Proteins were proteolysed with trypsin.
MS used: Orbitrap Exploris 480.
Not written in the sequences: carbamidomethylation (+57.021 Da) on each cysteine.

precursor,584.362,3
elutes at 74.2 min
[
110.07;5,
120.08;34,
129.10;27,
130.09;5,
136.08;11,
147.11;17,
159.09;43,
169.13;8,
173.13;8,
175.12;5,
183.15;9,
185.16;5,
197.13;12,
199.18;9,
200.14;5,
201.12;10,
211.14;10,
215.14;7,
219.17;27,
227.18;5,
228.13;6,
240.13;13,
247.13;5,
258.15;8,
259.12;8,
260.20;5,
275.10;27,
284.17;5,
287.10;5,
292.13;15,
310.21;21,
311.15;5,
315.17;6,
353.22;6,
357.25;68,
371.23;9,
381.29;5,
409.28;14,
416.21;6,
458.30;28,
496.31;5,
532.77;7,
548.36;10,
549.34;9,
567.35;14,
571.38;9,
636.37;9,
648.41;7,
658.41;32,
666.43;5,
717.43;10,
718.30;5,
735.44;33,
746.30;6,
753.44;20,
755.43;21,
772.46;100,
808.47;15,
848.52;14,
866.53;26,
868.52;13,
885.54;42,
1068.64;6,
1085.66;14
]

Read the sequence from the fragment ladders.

Precursor: m/z 584.362; charge: 3+; neutral mass: 1750.064 Da.

Start at 19.018 (water plus a proton) and follow the y series from the C-terminus:
y1 147.11: +128.09 = K
y2 260.20: +113.09 = L/I
y3 357.25: +97.05 = P
y4 458.30: +101.05 = T
y5 571.38: +113.08 = L/I
y6 658.41: +87.03 = S
y7 772.46: +114.05 = N
y8 885.54: +113.08 = L/I
y10 1085.66: +200.12 = a gap, perhaps L/I + S, or T + V
From: last y ion; to: whole peptide (MH+); difference: 665.41 = a gap, not read here

b ladder from the N-terminus, baseline proton = 1.007:
b2 258.15: +257.14 = a gap, perhaps E + K, or R + T
b? 567.35: +309.20 = a gap, not read here
b? 753.44: +186.09 = a gap, perhaps W, or S + V
b? 866.53: +113.09 = L/I

The complement of y 1085.66 lies 99.07 from b 567.35: V
The complement of y 1085.66 lies 87.02 from b 753.44: S

What the steps support is (257.14 Da)(309.20 Da)VSLLNSLTPLK; they leave the rest open. I and L are not distinguished.

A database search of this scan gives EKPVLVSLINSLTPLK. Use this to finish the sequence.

EK accounts for the 257.14 gap (calc. 257.138).
PVL accounts for the 309.20 gap (calc. 309.205).
Total: 1750.060 Da calculated, 1750.064 Da from the precursor.

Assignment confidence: 99%
Marked peaks: y1-H2O 129.10, y1-NH3 130.09, y1 147.11, internal-PV-CO 169.13, internal-SL-CO 173.13, internal-PL-CO 183.15, internal-PV 197.13, internal-LI-CO 199.18, internal-IN-CO 200.14, internal-SL 201.12, internal-PL 211.14, internal-LT 215.14, internal-LI 227.18, internal-IN 228.13, b2-H2O 240.13, b2 258.15, y2 260.20, internal-PVL 310.21, internal-INS 315.17, y3 357.25, internal-PVLV 409.28, internal-NSLT 416.21, y4 458.30, internal-PVLVS 496.31, b5-H2O 549.34, b5 567.35, y5 571.38, b6-H2O 648.41, y6 658.41, b7-H2O 735.44, b7 753.44, y7-NH3 755.43, y7 772.46, b8-H2O 848.52, b8 866.53, y8-NH3 868.52, y8 885.54, y10-NH3 1068.64, y10 1085.66